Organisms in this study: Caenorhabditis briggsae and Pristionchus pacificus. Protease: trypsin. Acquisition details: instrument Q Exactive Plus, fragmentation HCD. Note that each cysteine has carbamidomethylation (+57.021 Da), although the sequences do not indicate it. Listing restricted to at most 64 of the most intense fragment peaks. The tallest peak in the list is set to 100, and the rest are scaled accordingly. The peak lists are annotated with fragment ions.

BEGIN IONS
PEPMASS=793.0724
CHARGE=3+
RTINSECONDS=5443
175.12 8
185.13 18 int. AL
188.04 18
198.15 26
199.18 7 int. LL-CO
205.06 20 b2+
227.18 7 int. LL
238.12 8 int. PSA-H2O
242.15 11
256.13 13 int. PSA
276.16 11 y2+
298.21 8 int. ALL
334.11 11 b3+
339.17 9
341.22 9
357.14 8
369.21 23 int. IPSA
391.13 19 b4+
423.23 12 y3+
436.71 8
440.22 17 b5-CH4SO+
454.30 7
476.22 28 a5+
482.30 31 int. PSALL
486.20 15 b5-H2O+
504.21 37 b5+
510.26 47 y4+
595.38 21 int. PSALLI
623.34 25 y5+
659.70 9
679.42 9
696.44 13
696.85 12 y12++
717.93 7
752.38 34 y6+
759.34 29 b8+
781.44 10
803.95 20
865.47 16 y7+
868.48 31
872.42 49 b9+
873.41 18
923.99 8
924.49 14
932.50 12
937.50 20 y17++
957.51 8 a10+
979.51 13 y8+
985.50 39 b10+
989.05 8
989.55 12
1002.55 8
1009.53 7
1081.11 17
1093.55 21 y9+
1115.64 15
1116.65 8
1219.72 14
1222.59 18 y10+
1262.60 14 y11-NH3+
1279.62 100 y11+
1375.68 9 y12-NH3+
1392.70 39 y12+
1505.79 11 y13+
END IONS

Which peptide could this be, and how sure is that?
GM[Oxidation]EGIPSALLIGENNLEISFEK
Confidence: firm, 99%
Lower-ranked matches: none in contention

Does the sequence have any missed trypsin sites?
Count: 0.

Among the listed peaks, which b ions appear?
b2, b3, b4, b5, b8, b9 and b10.